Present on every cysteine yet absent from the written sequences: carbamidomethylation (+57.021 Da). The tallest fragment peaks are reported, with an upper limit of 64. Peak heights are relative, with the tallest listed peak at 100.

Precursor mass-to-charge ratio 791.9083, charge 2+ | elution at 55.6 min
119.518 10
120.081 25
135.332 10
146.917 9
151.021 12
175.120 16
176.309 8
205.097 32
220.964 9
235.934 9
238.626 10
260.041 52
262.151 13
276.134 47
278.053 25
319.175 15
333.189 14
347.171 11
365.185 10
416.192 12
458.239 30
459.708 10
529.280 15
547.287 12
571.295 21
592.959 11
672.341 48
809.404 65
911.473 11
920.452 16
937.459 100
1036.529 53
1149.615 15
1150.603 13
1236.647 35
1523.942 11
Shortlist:
  FGAASLVQHTHTASR, 0.99
Formula: C68H107N23O21
Calculated monoisotopic mass: 1581.8012 Da
Precursor mass error: +0.5 ppm
Bonds covered: 12 of 14
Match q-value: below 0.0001
Species: Leishmania tarentolae
Neutral mass: 1581.802 Da
Peak assignments: 120.081 = imm. F, 175.120 = y1, 205.097 = b2, 262.151 = y2, 276.134 = b3, 319.175 = a4, 333.189 = y3, 347.171 = b4, 416.192 = b5-H2O, 529.280 = b6-H2O, 547.287 = b6, 571.295 = y5, 672.341 = y6, 809.404 = y7, 911.473 = b9, 937.459 = y8, 1036.529 = y9, 1149.615 = y10, 1236.647 = y11

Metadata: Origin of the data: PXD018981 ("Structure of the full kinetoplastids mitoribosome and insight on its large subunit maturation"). Species in the dataset: Leishmania tarentolae and Trypanosoma cruzi cruzi. Digested with trypsin. The fragmentation method was HCD, and the measurements were made on Q Exactive.